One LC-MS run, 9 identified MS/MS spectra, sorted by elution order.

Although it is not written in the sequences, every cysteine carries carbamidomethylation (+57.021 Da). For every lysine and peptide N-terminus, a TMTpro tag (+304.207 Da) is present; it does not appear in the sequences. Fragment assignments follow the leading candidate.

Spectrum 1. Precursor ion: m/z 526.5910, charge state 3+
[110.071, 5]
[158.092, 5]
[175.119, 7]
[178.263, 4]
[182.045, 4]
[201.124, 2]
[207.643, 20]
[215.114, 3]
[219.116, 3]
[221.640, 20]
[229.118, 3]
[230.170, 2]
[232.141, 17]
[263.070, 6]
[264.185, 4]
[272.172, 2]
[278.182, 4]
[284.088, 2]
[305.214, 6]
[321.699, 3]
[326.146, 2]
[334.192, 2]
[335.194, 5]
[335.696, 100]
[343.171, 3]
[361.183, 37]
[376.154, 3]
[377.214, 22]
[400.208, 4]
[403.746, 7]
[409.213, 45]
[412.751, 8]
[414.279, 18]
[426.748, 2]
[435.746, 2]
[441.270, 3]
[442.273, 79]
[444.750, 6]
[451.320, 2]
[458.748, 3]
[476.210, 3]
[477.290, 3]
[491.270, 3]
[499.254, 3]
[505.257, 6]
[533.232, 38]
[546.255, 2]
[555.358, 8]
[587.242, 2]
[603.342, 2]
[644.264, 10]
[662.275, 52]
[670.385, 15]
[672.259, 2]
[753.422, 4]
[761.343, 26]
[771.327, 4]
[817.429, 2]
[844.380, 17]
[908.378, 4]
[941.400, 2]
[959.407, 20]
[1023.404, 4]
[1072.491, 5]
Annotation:
175.12,y1 +R
232.14,y2 +G
361.18,y3 +E
476.21,y4 +D
533.23,y5 +G
662.28,y6 +E
761.34,y7 +V
908.38,y8 +M(ox)
1023.40,y9 +D
442.27,b1 +H
221.64,b1++
555.36,b2 +I
278.18,b2++
670.39,b3 +D
335.70,b3++
409.21,b4++ +M(ox)
458.75,b5++ +V
158.09,y1-NH3
215.11,y2-NH3
343.17,y3-H2O
644.26,y6-H2O
844.38,y8-CH4SO
959.41,y9-CH4SO
1072.49,y10-CH4SO
753.42,b4-CH4SO
400.21,b4-H2O++
414.28,a1
505.26,precursor-CH4SO+++
201.12,internal ID-CO
229.12,internal ID
263.07,internal DM(ox)
376.15,internal IDM(ox)
110.07,imm(H)
305.21,whole tag
Best candidate: HIDM(ox)VEGDEGR [0.99]

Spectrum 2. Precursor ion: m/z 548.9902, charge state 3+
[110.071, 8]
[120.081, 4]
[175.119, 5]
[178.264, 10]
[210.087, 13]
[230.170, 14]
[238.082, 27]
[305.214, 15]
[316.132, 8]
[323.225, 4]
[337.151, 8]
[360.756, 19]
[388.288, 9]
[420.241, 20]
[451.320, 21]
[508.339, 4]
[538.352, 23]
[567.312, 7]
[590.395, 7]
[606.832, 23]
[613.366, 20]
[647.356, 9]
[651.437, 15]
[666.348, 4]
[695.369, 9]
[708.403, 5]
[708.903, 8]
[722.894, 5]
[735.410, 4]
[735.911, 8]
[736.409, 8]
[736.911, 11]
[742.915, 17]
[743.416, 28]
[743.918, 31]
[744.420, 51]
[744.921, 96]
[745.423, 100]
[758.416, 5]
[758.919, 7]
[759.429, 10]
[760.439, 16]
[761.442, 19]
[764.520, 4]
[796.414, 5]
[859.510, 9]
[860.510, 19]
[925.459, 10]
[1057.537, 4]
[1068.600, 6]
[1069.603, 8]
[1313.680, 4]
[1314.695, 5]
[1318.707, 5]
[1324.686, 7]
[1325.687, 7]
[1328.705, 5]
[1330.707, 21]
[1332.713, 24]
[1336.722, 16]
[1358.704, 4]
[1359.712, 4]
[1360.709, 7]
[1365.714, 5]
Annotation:
451.32,y1 +K
360.76,y3++ +LR
613.37,y7++
420.24,b1 +D
567.31,b2 +F
695.37,b3 +Q
796.41,b4 +T
925.46,b5 +E
590.40,y2-NH3
120.08,imm(F)
305.21,whole tag
Best candidate: DFQTELRK [0.90]

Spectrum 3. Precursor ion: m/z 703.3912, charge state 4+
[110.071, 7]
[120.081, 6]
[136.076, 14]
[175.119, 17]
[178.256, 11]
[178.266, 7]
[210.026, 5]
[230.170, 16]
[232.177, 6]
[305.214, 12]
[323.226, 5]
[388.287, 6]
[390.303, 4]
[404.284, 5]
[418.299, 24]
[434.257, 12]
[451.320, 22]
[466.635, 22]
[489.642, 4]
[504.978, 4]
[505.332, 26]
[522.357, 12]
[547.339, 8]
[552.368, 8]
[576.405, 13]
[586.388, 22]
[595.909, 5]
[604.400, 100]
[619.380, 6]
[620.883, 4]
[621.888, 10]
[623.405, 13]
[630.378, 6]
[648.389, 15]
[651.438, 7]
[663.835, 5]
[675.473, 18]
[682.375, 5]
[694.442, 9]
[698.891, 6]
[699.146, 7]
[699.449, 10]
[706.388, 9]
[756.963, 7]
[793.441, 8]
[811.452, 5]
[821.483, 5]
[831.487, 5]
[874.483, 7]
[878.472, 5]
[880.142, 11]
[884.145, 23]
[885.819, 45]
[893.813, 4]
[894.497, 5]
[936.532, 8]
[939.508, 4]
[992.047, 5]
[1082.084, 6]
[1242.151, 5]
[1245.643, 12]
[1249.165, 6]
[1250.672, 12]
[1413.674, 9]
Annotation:
175.12,y1 +R
699.45,y6++
466.64,y6+++
756.96,y7++ +D
504.98,y7+++
821.48,y8++ +E
936.53,y10++ +TE
1082.08,y12++ +YQ
434.26,b1 +E
547.34,b2 +L
648.39,b3 +T
811.45,b4 +Y
939.51,b5 +Q
1413.67,b9
992.05,y11-NH3++
630.38,b3-H2O
793.44,b4-H2O
698.89,precursor-H2O++++
136.08,imm(Y)
305.21,whole tag
699.15,precursor-H2O++++ isotope
Best candidate: ELTYQTEEDKKNLMR [0.90]

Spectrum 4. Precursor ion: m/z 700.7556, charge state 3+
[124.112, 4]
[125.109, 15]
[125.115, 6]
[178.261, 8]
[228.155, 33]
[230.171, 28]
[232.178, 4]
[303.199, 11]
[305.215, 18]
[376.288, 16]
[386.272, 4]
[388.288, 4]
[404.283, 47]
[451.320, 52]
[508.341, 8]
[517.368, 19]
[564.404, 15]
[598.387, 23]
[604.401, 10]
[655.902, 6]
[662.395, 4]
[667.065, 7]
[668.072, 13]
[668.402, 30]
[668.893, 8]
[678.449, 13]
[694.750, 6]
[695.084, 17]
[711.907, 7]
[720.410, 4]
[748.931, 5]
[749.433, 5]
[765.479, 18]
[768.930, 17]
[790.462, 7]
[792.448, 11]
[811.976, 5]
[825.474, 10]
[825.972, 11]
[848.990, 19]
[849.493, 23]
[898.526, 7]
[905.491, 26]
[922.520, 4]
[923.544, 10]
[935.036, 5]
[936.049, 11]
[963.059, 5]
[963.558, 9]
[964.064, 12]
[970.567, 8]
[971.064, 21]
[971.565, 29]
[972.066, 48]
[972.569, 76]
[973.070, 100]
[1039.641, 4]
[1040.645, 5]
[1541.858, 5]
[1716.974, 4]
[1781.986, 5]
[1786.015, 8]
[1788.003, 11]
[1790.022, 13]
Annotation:
451.32,y1 +K
564.40,y2 +I
748.93,y11++
792.45,y12++ +S
848.99,y13++ +L
404.28,b1 +V
517.37,b2 +L
604.40,b3 +S
376.29,a1
694.75,precursor-H2O+++
695.08,precursor-NH3+++
305.22,whole tag
749.43,y11++ isotope
849.49,y13++ isotope
Best candidate: VLSINVTATAMMIK [0.90]

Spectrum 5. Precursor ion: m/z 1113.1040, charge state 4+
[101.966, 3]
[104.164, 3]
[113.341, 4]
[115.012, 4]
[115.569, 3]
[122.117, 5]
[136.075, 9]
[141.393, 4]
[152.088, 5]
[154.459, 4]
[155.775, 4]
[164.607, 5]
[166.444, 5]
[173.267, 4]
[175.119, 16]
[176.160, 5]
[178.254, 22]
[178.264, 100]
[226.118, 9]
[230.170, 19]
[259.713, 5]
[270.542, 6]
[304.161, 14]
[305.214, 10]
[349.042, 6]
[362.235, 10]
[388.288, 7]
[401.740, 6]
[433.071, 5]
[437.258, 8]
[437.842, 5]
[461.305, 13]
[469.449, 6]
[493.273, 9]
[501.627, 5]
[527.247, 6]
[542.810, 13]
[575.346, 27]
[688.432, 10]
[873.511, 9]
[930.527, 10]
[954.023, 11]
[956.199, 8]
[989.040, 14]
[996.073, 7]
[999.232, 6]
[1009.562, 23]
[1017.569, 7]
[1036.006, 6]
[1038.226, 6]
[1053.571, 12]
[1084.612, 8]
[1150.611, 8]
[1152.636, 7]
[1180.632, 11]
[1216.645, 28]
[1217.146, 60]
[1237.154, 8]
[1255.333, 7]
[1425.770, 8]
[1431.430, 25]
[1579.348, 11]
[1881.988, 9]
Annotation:
175.12,y1 +R
304.16,y2 +E
493.27,y8++
1084.61,y9 +V
542.81,y9++
989.04,y18++
1053.57,y19++ +E
1216.65,y22++ +PQT
362.24,b1 +G
461.31,b2 +V
575.35,b3 +N
688.43,b4 +I
873.51,b7 +GGA
930.53,b8 +G
1017.57,b9 +S
1180.63,b10 +Y
1009.56,b14++
1237.15,b18++
1425.77,b35+++
1152.64,a10
527.25,internal SYIY
136.08,imm(Y)
305.21,whole tag
1217.15,y22++ isotope
Best candidate: GVNIGGAGSYIYEKPQTEAPQVTGPIEVPVVRTEER [0.90]

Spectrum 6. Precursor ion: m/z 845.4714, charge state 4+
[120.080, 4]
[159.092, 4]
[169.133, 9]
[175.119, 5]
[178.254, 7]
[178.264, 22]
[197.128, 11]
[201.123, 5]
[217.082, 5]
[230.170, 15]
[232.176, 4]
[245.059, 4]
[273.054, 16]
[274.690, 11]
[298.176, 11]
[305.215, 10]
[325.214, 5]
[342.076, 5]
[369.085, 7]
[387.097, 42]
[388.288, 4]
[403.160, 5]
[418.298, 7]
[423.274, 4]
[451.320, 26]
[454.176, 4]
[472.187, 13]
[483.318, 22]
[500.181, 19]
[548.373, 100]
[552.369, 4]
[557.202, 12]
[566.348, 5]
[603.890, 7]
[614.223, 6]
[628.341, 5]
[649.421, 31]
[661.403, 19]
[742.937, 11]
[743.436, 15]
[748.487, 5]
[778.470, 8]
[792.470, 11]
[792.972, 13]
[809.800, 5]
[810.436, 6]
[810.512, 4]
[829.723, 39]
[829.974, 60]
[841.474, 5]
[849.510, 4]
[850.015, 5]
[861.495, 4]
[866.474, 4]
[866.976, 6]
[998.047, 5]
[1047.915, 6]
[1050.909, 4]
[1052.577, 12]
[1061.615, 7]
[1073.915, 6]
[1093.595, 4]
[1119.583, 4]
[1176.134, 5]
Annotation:
451.32,y1 +K
552.37,y2 +T
778.47,y4 +PE
418.30,b1 +L
483.32,b3++ +KD
603.89,b6++ +LGA
661.40,b7++ +D
742.94,b8++ +Y
792.47,b9++ +V
305.22,whole tag
743.44,b8++ isotope
792.97,b9++ isotope
Best candidate: LKDLGADYVLTEEELRM(ox)PETK [0.90]

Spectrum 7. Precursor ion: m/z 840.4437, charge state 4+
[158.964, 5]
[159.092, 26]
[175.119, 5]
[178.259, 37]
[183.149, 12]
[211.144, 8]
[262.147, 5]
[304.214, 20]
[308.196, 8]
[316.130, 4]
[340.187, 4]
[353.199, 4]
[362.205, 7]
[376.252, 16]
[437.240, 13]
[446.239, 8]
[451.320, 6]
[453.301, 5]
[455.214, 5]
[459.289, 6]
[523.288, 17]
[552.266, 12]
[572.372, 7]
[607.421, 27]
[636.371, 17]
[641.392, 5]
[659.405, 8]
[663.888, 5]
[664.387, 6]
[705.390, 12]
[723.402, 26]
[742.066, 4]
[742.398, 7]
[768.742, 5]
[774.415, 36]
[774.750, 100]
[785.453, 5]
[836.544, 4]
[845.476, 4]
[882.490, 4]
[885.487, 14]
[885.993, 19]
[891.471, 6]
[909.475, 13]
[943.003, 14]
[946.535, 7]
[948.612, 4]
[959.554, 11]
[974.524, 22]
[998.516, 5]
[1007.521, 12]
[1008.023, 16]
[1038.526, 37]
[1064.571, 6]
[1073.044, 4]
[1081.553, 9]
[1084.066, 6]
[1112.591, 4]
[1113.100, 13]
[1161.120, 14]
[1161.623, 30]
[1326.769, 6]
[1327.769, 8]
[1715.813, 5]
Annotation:
175.12,y1 +R
607.42,y2 +K
304.21,y2++
948.61,y5 +IID
1326.77,y8 +TNY
663.89,y8++
885.49,y13++
943.00,y14++ +D
1007.52,y15++ +E
1112.59,y17++ +PL
742.07,y17+++
1161.12,y18++ +P
774.42,y18+++
376.25,b1 +A
523.29,b2 +M(ox)
636.37,b3 +L
723.40,b4 +S
909.48,b5 +W
1038.53,b6 +E
998.52,y15-H2O++
459.29,b2-CH4SO
572.37,b3-CH4SO
659.41,b4-CH4SO
705.39,b4-H2O
891.47,b5-H2O
974.52,b6-CH4SO
183.15,internal PL-CO
211.14,internal PL
308.20,internal PPL
316.13,internal WE
340.19,internal PLE
437.24,internal EPPL
455.21,internal PLED
552.27,internal PPLED
159.09,imm(W)
664.39,y8++ isotope
742.40,y17+++ isotope
885.99,y13++ isotope
1008.02,y15++ isotope
1161.62,y18++ isotope
1327.77,y8 isotope
Best candidate: AM(ox)LSWEPPLEDGGSEITNYIIDKR [0.99]

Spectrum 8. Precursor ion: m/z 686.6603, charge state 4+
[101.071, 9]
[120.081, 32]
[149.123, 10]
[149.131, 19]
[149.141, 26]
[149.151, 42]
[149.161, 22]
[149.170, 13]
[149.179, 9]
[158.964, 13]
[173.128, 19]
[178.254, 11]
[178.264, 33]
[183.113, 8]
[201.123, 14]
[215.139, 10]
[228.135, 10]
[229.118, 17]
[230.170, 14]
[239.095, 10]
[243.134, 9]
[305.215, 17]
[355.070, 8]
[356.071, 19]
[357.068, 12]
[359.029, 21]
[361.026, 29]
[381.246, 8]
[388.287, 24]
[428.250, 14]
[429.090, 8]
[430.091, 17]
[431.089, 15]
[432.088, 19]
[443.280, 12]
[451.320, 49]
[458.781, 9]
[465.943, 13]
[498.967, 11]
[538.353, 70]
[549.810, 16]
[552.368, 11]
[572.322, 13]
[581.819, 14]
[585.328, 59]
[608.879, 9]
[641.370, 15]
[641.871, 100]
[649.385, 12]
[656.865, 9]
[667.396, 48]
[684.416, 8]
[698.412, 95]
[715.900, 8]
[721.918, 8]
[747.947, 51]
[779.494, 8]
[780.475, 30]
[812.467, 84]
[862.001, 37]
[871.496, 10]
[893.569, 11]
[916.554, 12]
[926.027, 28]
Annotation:
451.32,y1 +K
538.35,y2 +S
667.40,y3 +E
780.48,y4 +L
893.57,y5 +L
549.81,b4++
585.33,b5++ +A
641.87,b6++ +L
698.41,b7++ +L
747.95,b8++ +V
812.47,b9++ +E
862.00,b10++ +V
926.03,b11++ +Q
649.39,y3-H2O
201.12,internal VE-CO
215.14,internal LE-CO
228.14,internal VQ
229.12,internal VE
243.13,internal LE
101.07,imm(Q)
305.22,whole tag
Best candidate: MDDKALLVEVQLLESK [0.99]

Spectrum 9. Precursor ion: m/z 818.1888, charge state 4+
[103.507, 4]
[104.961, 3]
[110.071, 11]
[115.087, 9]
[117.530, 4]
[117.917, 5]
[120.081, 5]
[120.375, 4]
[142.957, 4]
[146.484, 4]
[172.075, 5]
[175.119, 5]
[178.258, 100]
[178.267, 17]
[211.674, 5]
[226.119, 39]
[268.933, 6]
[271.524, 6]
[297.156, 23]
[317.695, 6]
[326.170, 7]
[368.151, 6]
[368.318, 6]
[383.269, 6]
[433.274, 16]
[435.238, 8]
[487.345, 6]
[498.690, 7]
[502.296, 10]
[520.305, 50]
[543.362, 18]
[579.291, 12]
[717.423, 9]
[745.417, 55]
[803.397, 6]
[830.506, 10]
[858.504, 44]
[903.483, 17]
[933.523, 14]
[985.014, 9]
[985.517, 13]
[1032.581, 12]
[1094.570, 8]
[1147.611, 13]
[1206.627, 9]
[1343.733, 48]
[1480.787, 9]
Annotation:
175.12,y1 +R
543.36,y5
933.52,y9
1032.58,y10 +V
1147.61,y11 +D
1343.73,y13 +PV
1480.79,y14 +H
903.48,y17++ +PVE
985.01,y18++ +Y
1206.63,y22++
433.27,b1 +Q
520.31,b2 +S
745.42,b4 +PQ
858.50,b5 +L
502.30,b2-H2O
717.42,a4
830.51,a5
226.12,internal PQ
297.16,internal PQA
326.17,internal PVE
110.07,imm(H)
120.08,imm(F)
985.52,y18++ isotope
Best candidate: QSPQLPQAFYPVEHPVDVAFGDILAAR [0.99]

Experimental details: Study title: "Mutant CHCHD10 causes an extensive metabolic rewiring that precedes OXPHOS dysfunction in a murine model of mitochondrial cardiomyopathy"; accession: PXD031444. The material is from Mus musculus. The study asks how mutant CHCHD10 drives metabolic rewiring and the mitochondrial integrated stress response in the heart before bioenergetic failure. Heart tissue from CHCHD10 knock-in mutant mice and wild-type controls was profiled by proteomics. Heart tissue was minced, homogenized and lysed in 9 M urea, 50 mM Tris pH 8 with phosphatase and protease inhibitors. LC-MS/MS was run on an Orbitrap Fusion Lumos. Conditions of this sample: material: heart. The protein sample was treated with trypsin for digestion. Precursors were fragmented using HCD; instrument: Orbitrap Fusion Lumos.